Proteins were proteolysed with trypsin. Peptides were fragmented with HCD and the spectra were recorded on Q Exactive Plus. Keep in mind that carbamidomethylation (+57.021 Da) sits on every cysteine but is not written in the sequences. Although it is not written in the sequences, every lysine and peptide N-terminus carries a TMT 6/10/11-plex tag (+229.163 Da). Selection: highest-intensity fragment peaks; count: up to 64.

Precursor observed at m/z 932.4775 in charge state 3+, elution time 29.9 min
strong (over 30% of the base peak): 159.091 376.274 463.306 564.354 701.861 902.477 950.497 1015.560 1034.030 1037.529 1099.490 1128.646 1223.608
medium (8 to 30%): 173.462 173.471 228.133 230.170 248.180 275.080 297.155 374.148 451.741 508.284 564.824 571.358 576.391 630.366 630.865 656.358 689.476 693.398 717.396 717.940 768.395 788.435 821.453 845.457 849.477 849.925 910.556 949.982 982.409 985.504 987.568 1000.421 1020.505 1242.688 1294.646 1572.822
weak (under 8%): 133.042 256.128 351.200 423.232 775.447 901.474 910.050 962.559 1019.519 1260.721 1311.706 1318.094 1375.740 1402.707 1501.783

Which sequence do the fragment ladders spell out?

A precursor at m/z 932.4775 with charge 3+ means a neutral mass of 2794.411 Da.

y ions: C-terminus first, starting mass water plus a proton (19.018):
y1 376.274: +357.256 = K(+229.16)
y2 463.306: +87.032 = S
y3 564.354: +101.048 = T
y4 693.398: +129.044 = E
y5 821.453: +128.055 = Q
y6 950.497: +129.044 = E
y7 1037.529: +87.032 = S
y8 1223.608: +186.079 = W
y9 1294.646: +71.038 = A
Last y ion to whole peptide (MH+): 1500.77 = an open gap

Take a proton (1.007) as the start and read the b series from the N-terminus:
b ion 630.366: +629.359 = an open gap
b ion 717.396: +87.030 = S
b ion 788.435: +71.039 = A
b ion 845.457: +57.022 = G
b ion 902.477: +57.020 = G
b ion 1015.560: +113.083 = L/I
b ion 1128.646: +113.086 = L/I
b ion 1242.688: +114.042 = N
b ion 1402.707: +160.019 = C(+57.02)
b ion 1501.783: +99.076 = V
b ion 1572.822: +71.039 = A

Result: {629.359}SAGGLLNCVAWSEQETSK, incomplete where a mass is shown. I and L are not distinguished.

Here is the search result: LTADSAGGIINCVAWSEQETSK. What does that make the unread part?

- [+229.1629]-LTAD: calculated 629.359, observed 629.359
Whole peptide: calculated 2794.421 Da, measured 2794.411.

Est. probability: 0.99
Peak assignments: Imm-C(cam) (133.04), Imm-W (159.09), int IN (228.13), whole tag (230.17), int NC (275.08), int NCV (374.15), y1 (376.27), y2 (463.31), y3 (564.35), b4 (630.37), y4 (693.40), b5 (717.40), b6 (788.44), y5 (821.45), b7 (845.46), b8 (902.48), y6 (950.50), a9 (987.57), b9 (1015.56), y7-H2O (1019.52), y7-NH3 (1020.51), y7 (1037.53), b10 (1128.65), y8 (1223.61), b11 (1242.69), y9 (1294.65), b12 (1402.71), b13 (1501.78), b14 (1572.82)